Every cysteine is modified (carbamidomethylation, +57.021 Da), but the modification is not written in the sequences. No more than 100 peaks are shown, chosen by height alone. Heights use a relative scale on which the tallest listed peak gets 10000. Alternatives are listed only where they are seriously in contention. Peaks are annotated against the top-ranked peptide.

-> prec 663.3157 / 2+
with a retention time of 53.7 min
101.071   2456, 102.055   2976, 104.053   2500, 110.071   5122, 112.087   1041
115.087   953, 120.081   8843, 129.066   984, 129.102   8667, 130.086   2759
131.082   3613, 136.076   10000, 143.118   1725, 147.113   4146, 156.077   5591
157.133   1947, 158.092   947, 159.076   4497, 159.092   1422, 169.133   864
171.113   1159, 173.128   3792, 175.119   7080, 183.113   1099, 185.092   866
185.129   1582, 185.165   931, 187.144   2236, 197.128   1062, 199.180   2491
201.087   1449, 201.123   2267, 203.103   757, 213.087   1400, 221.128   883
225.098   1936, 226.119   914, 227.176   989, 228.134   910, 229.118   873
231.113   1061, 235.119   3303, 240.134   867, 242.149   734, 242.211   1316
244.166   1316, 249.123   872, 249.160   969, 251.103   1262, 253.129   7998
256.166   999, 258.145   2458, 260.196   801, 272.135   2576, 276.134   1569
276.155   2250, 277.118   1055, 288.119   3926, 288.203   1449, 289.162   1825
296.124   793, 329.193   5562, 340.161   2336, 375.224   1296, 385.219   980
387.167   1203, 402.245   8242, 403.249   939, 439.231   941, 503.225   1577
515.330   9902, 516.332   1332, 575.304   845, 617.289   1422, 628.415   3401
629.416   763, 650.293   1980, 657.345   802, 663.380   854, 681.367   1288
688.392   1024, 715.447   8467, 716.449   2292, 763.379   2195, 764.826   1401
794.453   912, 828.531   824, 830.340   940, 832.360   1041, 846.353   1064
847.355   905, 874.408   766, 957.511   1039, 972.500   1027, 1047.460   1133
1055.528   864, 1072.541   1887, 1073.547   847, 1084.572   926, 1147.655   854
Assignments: 156.08 (y1) | 253.13 (y2) | 340.16 (y3) | 503.23 (y4) | 650.29 (y5) | 763.38 (y6) | 159.08 (b2) | 288.12 (b3) | 235.12 (y2-H2O) | 874.41 (y7-NH3) | 131.08 (a2) | 101.07 (immonium Q) | 102.06 (immonium E) | 110.07 (immonium H) | 120.08 (immonium F) | 136.08 (immonium Y)
Match: SAEFQLFYSPH
Chance of being right: 99%
Mods: none | Elemental formula: C63H84N14O18 | Precursor mass error: +6.1 ppm | Termini: one end was not made by the enzyme

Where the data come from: Proteins were cut into peptides with trypsin. Analysis was carried out on Q Exactive HF-X.